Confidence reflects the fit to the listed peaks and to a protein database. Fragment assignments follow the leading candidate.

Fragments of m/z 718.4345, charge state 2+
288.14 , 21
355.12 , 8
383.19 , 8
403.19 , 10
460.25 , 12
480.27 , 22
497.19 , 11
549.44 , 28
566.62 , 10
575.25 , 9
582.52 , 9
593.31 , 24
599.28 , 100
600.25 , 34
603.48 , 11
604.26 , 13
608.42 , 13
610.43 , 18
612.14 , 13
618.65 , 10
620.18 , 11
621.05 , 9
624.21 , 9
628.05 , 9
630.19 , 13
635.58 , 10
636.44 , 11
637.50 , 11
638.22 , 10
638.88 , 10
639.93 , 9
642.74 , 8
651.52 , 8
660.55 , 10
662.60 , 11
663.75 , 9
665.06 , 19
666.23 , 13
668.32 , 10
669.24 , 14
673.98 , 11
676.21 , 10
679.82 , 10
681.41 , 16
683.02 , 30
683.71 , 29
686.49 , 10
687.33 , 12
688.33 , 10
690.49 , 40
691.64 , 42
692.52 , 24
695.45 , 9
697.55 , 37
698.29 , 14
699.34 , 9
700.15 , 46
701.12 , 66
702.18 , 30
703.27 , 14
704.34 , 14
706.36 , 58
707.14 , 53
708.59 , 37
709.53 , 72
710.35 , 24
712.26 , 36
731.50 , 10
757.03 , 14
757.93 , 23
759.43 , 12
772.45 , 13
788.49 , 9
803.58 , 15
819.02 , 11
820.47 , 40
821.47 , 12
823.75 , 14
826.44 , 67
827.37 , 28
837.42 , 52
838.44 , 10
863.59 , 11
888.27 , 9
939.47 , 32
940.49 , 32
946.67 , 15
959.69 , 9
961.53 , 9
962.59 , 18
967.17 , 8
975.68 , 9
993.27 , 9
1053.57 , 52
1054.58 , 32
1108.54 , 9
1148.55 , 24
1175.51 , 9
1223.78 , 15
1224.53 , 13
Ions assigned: y2 +LR at 288.14, y3 +D at 403.19, y5 +PV at 599.28, y6 +L at 712.26, y7 +N at 826.44, y8 +L at 939.47, y9 +N at 1053.57, y11 +GL at 1223.78, b4 at 383.19, b5 +N at 497.19, b8 +LNL at 837.42, b11 +PVD at 1148.55, b5-NH3 at 480.27, b6-NH3 at 593.31, b7-H2O at 706.36, p-H2O 2+ at 709.53, y5 M+1 at 600.25, y7 M+1 at 827.37, b8 M+1 at 838.44, y9 M+1 at 1054.58
Proposed sequence: VLGLNLNLPVDLR 99%
PTMs: none
Chemical formula: C65H114N18O18
Calculated monoisotopic mass: 1434.8558 Da
Error: -1.0 ppm
Cleavages seen: 8 of 12
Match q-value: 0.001
Measured neutral mass: 1434.854 Da
Cleavage: one end was not made by the enzyme

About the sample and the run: Proteins were subjected to digestion with trypsin. Dissociation method: CID. Fragments were measured at unit resolution, so match them within 0.5 m/z.